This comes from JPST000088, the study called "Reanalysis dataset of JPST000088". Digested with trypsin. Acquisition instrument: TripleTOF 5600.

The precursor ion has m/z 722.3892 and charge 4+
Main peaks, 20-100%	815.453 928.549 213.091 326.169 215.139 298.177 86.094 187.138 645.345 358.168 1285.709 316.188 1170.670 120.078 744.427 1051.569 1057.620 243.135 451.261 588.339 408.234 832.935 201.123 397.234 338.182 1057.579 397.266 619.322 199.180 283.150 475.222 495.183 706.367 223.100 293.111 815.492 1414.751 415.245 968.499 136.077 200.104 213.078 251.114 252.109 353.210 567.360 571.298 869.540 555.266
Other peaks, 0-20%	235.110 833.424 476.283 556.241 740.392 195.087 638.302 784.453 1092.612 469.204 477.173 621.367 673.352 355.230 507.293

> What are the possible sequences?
{"TLTVLGAQPDLLSYEDLELAVGHLYR": 0.99}

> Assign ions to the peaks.
- 86.09: imm L/I
- 136.08: imm Y
- 195.09: int GH
- 200.10: int AQ
- 201.12: int TV
- 215.14: b2
- 243.14: int LE
- 293.11: int YE
- 298.18: b3-H2O
- 316.19: b3
- 326.17: int PDL
- 338.18: y2
- 408.23: y7^2+
- 451.26: y3
- 567.36: b6-H2O
- 571.30: y4-NH3
- 645.35: y5
- 744.43: y6
- 784.45: b8
- 815.45: y7
- 928.55: y8
- 1057.58: y9
- 1092.61: b11-NH3
- 1170.67: y10
- 1285.71: y11
- 1414.75: y12